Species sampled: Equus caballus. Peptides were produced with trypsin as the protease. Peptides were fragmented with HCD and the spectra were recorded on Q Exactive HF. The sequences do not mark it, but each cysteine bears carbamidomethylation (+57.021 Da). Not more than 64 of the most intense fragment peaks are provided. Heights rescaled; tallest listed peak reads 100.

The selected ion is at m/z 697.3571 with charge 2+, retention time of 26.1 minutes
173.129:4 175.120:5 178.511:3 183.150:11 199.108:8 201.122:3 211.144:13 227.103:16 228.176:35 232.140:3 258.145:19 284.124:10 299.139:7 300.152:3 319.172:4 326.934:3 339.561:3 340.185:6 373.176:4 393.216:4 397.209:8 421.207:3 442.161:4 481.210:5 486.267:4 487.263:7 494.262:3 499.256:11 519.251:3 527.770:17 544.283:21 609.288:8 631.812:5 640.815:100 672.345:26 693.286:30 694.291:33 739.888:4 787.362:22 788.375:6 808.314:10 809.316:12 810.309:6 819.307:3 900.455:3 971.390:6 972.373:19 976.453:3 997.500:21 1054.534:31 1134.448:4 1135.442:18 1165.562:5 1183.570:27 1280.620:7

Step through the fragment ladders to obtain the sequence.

The precursor has m/z 697.3571 and charge 2+, which gives a neutral mass of 1392.700 Da.

y series, read from the C-terminus, beginning at water plus a proton (19.018):
y1 175.120: +156.102 = R
y2 232.140: +57.020 = G
y3 319.172: +87.032 = S
y5 487.263: +168.091 = possibly A + P (order not shown)
y6 544.283: +57.020 = G
y7 672.345: +128.062 = Q
y8 787.362: +115.017 = D
y9 900.455: +113.093 = L/I
y10 997.500: +97.045 = P
y11 1054.534: +57.034 = G
y12 1183.570: +129.036 = E
y13 1280.620: +97.050 = P
From the last y ion to the whole peptide (MH+): 113.09 = L/I

b fragments, read from the N-terminus, starting with one proton (1.007):
b2 211.144: +210.137 = possibly L/I + P (order not shown)
b3 340.185: +129.041 = E
b4 397.209: +57.024 = G
b5 494.262: +97.053 = P

Sequence with mass gaps: LPEGPLDQG[gap 168.091]SGR. I and L are not distinguished.

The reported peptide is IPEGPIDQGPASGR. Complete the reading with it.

- PA: calculated 168.090, observed 168.091
Peptide mass: 1392.700 Da (calculated).

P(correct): 99%
Marked peaks: [(175.120, "y1"), (183.150, "a2"), (199.108, "internal PE-CO"), (211.144, "b2"), (227.103, "internal PE"), (232.140, "y2"), (284.124, "internal PEG"), (319.172, "y3"), (340.185, "b3"), (397.209, "b4"), (487.263, "y5"), (494.262, "b5"), (499.256, "y10 2+"), (519.251, "y11-NH3 2+"), (527.770, "y11 2+"), (544.283, "y6"), (609.288, "internal PEGPID"), (631.812, "y13-H2O 2+"), (640.815, "y13 2+"), (672.345, "y7"), (787.362, "y8"), (900.455, "y9"), (997.500, "y10"), (1054.534, "y11"), (1165.562, "y12-H2O"), (1183.570, "y12"), (1280.620, "y13")]
Probable second peptide in the scan: SGIYYDPDCSSK/2 at m/z 696.29, with b3 258.145, b4 421.207, y4 481.210, y6 693.286, y7 808.314